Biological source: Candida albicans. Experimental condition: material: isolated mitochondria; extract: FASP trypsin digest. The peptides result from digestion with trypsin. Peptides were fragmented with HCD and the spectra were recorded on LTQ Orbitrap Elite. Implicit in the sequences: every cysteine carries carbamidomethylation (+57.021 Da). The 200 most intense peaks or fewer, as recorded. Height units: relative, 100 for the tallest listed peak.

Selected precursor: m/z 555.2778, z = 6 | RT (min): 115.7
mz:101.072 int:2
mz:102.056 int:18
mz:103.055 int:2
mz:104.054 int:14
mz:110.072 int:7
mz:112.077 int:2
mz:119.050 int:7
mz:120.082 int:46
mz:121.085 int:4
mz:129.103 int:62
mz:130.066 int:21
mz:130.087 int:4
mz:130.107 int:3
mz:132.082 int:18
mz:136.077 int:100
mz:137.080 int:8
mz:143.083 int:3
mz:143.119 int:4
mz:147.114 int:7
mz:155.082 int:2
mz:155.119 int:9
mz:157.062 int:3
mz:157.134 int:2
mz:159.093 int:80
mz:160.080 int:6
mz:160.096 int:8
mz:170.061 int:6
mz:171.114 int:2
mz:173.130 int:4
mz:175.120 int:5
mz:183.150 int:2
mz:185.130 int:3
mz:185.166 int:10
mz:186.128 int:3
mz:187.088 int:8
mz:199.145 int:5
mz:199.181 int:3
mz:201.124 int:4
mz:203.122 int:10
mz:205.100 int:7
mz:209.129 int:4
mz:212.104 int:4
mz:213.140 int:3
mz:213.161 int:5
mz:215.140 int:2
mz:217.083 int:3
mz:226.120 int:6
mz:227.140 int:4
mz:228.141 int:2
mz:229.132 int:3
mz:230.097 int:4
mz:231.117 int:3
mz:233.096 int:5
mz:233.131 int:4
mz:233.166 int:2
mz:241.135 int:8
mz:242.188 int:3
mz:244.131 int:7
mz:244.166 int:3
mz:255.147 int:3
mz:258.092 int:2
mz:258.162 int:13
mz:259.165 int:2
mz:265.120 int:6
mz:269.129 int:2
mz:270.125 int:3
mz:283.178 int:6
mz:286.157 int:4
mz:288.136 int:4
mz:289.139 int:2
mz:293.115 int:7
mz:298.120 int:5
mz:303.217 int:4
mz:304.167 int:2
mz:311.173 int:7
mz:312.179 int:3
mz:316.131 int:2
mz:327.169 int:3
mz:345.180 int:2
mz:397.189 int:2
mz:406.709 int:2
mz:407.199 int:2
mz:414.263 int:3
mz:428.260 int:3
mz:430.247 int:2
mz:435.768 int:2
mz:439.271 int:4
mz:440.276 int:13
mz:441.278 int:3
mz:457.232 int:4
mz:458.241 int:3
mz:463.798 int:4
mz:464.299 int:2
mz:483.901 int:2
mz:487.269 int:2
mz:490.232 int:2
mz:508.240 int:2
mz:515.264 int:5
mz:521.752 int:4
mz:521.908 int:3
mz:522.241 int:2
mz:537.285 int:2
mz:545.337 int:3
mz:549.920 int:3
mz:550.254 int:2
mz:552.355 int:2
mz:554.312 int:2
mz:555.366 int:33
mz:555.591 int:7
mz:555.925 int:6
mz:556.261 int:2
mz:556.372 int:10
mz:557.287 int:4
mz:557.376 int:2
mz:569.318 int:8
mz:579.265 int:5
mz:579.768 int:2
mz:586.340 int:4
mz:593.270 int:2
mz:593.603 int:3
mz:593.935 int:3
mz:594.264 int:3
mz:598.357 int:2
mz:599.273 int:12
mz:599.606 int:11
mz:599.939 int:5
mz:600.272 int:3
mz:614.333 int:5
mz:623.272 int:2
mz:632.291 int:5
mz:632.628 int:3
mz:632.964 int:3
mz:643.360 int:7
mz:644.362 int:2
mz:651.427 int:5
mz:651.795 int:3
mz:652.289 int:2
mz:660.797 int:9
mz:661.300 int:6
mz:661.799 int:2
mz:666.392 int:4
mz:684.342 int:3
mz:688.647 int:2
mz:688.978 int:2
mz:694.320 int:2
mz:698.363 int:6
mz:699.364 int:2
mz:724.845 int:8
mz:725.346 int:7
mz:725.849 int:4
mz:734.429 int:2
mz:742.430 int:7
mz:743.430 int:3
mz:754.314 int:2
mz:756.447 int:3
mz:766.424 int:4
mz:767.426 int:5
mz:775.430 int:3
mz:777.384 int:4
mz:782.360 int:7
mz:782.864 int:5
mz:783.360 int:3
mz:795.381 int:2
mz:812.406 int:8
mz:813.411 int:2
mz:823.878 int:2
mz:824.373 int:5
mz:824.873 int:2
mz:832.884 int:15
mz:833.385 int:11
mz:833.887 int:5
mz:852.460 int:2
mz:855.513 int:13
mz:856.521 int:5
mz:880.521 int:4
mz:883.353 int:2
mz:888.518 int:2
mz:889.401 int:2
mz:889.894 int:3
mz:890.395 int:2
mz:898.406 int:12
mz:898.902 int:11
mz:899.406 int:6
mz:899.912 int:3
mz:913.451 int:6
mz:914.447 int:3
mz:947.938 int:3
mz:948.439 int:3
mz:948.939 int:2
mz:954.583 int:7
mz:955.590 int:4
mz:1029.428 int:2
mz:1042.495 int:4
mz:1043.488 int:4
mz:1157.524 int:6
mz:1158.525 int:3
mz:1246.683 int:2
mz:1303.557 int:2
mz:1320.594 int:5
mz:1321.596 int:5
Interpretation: VLKPGGVFGVYEWVMTDKYDETNEEHRK, confident
PTMs: none; Formula: C150H224N38O46S; Mass error: +4.6 ppm; Share of listed intensity explained: 69%; Backbone bonds with an ion: 21 of 27; Neutral mass: 3325.623 Da; Order taken from the database: V1-L2, K3-G6, F8-G9, Y11-E12
Interpreted peaks:
136.077 imm. Y
159.093 imm. W
129.103 y1-H2O
120.082 imm. F
102.056 imm. E
832.884 y13²⁺
104.054 imm. M
440.276 y3
855.513 b9
258.162 internal WV-CO
898.406 y14²⁺
599.273 y14³⁺
833.385 y13²⁺ 13C
898.902 y14²⁺ 13C
599.606 y14³⁺ 13C
203.122 internal VM-CO
185.166 a2
660.797 y10²⁺
724.845 y11²⁺
137.080 imm. Y 13C
160.096 imm. W 13C
812.406 y6
569.318 y4
311.173 internal PGGV
293.115 internal YE
725.346 y11²⁺ 13C
205.100 internal FG
954.583 b10
782.360 y12²⁺
147.114 y1
110.072 imm. H
244.131 internal DK
698.363 y5
899.406 y14²⁺ 13C2
661.300 y10²⁺ 13C
265.120 internal YE-CO
1157.524 y9
283.178 internal KPG
913.451 y7
515.264 internal PGGVFG
1320.594 y10
599.939 y14³⁺ 13C2
833.887 y13²⁺ 13C2
632.291 y15³⁺
856.521 b9 13C
782.864 y12²⁺ 13C
651.427 b7
298.120 internal EW-H2O
579.265 y9²⁺
213.161 b2
824.373 y13-NH3²⁺
233.096 internal MT
1321.596 y10 13C
766.424 b14²⁺
286.157 internal WV
121.085 imm. F 13C
130.087 y1-NH3
1042.495 y8
955.590 b10 13C
288.136 internal EW-CO
303.217 y2
457.232 y7²⁺
212.104 internal PGG
725.849 y11²⁺ 13C2
521.752 y8²⁺
130.107 y1-H2O 13C
428.260 b9²⁺
242.188 internal LK
948.439 y15²⁺ 13C
1158.525 y9 13C
632.628 y15³⁺ 13C
231.117 internal VM
899.912 y14²⁺ 13C3
947.938 y15²⁺
600.272 y14³⁺ 13C3
521.908 y12³⁺
632.964 y15³⁺ 13C2
458.241 internal PGGVF
441.278 y3 13C
914.447 y7 13C
783.360 y12²⁺ 13C2
327.169 internal TDK-H2O
217.083 internal TD
312.179 internal PGGV 13C
651.795 y10-H2O²⁺
522.241 y12³⁺ 13C
1246.683 b12
155.082 internal PG
316.131 internal EW
813.411 y6 13C
824.873 y13-NH3²⁺ 13C
304.167 internal GVF
406.709 y6²⁺
823.878 y13-H2O²⁺
795.381 y6-NH3
889.401 y14-H2O²⁺
345.180 internal TDK
259.165 internal WV-CO 13C
508.240 internal TDKY
948.939 y15²⁺ 13C2
652.289 y10-NH3²⁺
579.768 y9²⁺ 13C
552.355 b6
661.799 y10²⁺ 13C2
694.320 y16³⁺
699.364 y5 13C
1303.557 y10-NH3